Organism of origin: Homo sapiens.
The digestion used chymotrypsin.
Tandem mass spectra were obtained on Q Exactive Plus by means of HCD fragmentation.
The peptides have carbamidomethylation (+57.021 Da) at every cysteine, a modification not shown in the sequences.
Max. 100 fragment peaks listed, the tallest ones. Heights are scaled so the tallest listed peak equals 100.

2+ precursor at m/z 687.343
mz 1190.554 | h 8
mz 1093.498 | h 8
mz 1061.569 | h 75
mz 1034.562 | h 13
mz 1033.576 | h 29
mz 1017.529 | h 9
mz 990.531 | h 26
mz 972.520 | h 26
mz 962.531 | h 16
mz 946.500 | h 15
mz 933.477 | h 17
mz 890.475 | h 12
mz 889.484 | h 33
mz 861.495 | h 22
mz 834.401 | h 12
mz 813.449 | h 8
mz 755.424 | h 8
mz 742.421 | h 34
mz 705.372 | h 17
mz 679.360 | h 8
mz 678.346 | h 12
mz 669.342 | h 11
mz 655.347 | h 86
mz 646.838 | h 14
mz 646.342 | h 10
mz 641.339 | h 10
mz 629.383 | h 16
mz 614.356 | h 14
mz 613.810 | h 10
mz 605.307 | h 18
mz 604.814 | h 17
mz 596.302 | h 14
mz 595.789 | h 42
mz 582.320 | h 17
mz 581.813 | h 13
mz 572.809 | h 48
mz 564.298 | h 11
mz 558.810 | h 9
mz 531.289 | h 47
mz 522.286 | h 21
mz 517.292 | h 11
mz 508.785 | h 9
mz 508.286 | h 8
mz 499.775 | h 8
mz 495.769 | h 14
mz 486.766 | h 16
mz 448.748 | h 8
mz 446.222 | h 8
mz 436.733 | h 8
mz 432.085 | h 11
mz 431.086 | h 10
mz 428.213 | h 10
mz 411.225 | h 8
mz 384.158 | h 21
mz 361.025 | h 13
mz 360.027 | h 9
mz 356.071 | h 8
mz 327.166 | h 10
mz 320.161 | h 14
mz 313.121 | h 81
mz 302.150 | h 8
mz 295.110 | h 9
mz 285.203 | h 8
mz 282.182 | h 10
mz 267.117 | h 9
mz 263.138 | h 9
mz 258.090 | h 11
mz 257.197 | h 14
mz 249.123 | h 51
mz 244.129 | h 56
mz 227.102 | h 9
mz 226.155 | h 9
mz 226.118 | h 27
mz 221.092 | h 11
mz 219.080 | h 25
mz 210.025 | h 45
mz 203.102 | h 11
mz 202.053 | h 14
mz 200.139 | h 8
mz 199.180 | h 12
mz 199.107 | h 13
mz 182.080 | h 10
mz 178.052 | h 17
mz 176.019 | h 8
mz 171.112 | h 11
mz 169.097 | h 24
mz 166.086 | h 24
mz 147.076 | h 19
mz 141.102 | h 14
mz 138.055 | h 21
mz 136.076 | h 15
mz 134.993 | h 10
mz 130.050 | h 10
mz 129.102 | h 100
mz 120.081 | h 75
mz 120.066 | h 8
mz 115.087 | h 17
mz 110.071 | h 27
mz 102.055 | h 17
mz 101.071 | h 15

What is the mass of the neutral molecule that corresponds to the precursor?
Result 1372.671 Da; calc: (m/z − 1.00728) × 2.

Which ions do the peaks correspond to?
166.086 (y1); 313.121 (y2); 384.158 (y3); 285.203 (b2); 614.356 (b5); 742.421 (b6); 889.484 (b7); 990.531 (b8); 495.769 (b8++); 1061.569 (b9); 531.289 (b9++); 249.123 (y2-CH4SO); 295.110 (y2-H2O); 320.161 (y3-CH4SO); 436.733 (b7-NH3++); 972.520 (b8-H2O); 486.766 (b8-H2O++); 522.286 (b9-H2O++); 861.495 (a7); 1033.576 (a9); 655.347 (prec-CH4SO++); 678.346 (prec-H2O++); 101.071 (immonium Q); 102.055 (immonium E); 120.081 (immonium F)

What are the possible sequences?
KRISEQFTAM(ox)F (high, 90%)